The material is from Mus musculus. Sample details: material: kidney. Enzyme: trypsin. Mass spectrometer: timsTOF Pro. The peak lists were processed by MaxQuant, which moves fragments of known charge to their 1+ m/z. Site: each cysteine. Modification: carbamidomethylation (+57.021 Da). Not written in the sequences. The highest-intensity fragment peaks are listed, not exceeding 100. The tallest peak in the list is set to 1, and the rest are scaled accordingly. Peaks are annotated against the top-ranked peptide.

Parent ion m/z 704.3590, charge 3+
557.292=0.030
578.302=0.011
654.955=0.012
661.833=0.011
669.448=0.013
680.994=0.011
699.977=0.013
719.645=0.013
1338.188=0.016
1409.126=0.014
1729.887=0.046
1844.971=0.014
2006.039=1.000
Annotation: none
Putative peptide: none found